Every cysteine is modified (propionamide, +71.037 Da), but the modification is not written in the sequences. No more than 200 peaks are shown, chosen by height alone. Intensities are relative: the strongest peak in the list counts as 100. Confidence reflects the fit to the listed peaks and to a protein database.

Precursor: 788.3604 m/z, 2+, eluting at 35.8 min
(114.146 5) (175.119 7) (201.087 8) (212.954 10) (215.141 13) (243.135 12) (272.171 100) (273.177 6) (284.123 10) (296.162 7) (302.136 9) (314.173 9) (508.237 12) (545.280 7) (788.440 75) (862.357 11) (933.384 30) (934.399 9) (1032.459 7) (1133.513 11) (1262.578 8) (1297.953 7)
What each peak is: y1 +R 175.12 | y2 +P 272.17 | y8 862.36 | y9 +A 933.38 | y10 +V 1032.46 | y11 +T 1133.51 | b2 +EL 243.14 | b3 +A 314.17 | b3-H2O 296.16 | a2 215.14 | int(AE) 201.09 | int(AET-H2O) 284.12 | int(AET) 302.14 | y2 isotope 273.18
Assignment: ELAETVASDDGTDPR (confidence 99%)
Mods: none
Chemical formula: C63H102N18O29
Monoisotopic mass: 1574.7060 Da
Cleavages seen: 8 of 14
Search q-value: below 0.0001
Species: Bos taurus
Measured neutral mass: 1574.706 Da

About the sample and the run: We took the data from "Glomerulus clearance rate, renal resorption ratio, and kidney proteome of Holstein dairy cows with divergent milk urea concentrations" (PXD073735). The origin of the sample is Bos taurus. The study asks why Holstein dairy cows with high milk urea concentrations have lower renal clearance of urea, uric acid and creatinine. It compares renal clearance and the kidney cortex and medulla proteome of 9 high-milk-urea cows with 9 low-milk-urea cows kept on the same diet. Sample conditions: strain: German Holstein; material: kidney cortex and medulla; medium: total mixed ration, 15% crude protein. Cleaved with trypsin. Which instrument? Q Exactive HF.